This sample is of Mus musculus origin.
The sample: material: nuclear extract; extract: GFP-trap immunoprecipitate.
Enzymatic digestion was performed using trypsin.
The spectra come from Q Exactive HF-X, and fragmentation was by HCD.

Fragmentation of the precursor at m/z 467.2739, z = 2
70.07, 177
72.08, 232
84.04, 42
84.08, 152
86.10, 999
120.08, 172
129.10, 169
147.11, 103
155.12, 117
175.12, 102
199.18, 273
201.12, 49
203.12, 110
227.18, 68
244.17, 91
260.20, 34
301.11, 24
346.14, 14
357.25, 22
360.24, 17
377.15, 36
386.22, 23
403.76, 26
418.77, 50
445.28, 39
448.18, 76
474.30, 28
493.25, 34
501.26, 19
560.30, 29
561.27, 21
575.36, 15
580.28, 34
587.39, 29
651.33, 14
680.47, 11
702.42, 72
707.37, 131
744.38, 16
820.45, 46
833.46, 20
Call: ILFDNAIK
Certainty: near certain
Modified residues: none
Theoretical neutral mass: 932.5331 Da
Bonds covered: 6 of 7
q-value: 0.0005
Protein: Asparagine synthetase [glutamine-hydrolyzing] (Asns, Q61024)
Protein positions: 237-244
Residues whose order the peaks leave open: N5-A6
Assigned peaks:
y1	147.11
y2	260.20
y4	445.28
y5	560.30
y6	707.37
y7	820.45
b2	227.18
y1-18	129.10
a2	199.18
internal DNA	301.11
internal FDN	377.15
internal FDNA	448.18
immonium K-17	84.08
immonium L/I	86.10
immonium F	120.08